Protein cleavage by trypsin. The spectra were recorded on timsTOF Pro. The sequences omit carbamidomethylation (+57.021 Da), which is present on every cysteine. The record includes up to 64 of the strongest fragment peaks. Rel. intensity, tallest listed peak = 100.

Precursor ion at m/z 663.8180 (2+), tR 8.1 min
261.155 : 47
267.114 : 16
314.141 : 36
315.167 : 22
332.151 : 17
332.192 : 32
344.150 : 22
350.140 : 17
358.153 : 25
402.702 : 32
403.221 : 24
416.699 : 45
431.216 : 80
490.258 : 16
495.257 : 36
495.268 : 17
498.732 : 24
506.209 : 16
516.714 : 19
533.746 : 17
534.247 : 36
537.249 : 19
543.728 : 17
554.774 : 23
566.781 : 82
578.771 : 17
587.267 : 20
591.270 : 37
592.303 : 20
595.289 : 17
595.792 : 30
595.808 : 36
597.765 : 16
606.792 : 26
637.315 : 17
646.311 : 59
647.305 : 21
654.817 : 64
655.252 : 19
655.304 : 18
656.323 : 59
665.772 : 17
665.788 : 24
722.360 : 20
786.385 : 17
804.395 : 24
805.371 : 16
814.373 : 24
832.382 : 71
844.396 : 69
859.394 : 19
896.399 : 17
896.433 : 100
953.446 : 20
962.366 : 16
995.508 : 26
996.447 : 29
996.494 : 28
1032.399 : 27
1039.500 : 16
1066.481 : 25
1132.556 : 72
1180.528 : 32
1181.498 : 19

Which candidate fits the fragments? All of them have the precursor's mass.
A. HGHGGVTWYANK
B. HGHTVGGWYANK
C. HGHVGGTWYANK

HGHVGGTWYANK, choice C. b and y ions matched in the spectrum: 14 for A, 14 for B and 16 for C.

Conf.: high, 99%
Assigned peaks: y2 261.155 | b3-H2O 314.141 | y3-NH3 315.167 | b3 332.151 | y3 332.192 | a4 403.221 | b8^2 416.699 | b4 431.216 | y4 495.257 | b10^2 533.746 | y10^2 566.781 | y11^2 595.289 | b7 646.311 | parent-H2O^2 654.817 | parent-NH3^2 655.304 | a8 804.395 | b8-H2O 814.373 | b8 832.382 | y8 896.433 | y9 995.508 | b10 1066.481 | y10 1132.556 | b11 1180.528